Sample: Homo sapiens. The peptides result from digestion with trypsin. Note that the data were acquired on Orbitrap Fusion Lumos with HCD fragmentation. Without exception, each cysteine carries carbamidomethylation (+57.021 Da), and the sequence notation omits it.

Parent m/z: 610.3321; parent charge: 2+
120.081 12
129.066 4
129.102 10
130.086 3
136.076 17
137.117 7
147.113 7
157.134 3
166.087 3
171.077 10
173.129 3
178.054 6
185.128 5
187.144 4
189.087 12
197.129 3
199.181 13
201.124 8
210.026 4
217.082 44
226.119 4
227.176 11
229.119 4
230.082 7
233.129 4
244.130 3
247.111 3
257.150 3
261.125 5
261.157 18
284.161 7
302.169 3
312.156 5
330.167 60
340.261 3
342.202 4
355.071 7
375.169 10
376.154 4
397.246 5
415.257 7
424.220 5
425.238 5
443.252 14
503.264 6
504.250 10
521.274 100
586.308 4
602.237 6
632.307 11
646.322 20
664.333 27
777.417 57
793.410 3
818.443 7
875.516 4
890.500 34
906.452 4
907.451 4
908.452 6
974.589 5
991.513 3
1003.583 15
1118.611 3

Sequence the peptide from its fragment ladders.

For precursor m/z 610.3321 and charge 2+: neutral mass 1218.650 Da.

Reading the y ions from the C-terminus, with water plus a proton (19.018) as the start:
y1 147.113: +128.095 = K
y2 261.157: +114.044 = N
y3 424.220: +163.063 = Y
y4 521.274: +97.054 = P
y5 664.333: +143.059 = E(+14.02)
y6 777.417: +113.084 = L/I
y7 890.500: +113.083 = L/I
y8 1003.583: +113.083 = L/I
y9 1118.611: +115.028 = D
What is left from the last y ion to MH+: 101.05 = T

With a proton (1.007) as the starting point, the b ladder from the N-terminus reads:
b2 217.082: +216.075 = a gap that fits D + T, or E + S (order open)
b3 330.167: +113.085 = L/I
b4 443.252: +113.085 = L/I

Peptide matched to the spectrum: TDLLLE(me)PYNK, computed mass 1218.650 Da. Telling L from I takes more than these masses.

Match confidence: 90%
Marked peaks: 129.102 = y1-H2O; 130.086 = y1-NH3; 136.076 = imm Y; 147.113 = y1; 189.087 = a2; 199.181 = internal LL-CO; 201.124 = internal DL-CO; 217.082 = b2; 227.176 = internal LL; 229.119 = internal DL; 233.129 = internal PY-CO; 244.130 = y2-NH3; 257.150 = internal LE(me); 261.125 = internal PY; 261.157 = y2; 302.169 = a3; 312.156 = b3-H2O; 330.167 = b3; 340.261 = internal LLL; 342.202 = internal DLL; 375.169 = internal PYN; 415.257 = a4; 424.220 = y3; 425.238 = b4-H2O; 443.252 = b4; 503.264 = y4-H2O; 504.250 = y4-NH3; 521.274 = y4; 646.322 = y5-H2O; 664.333 = y5; 777.417 = y6; 890.500 = y7; 1003.583 = y8; 1118.611 = y9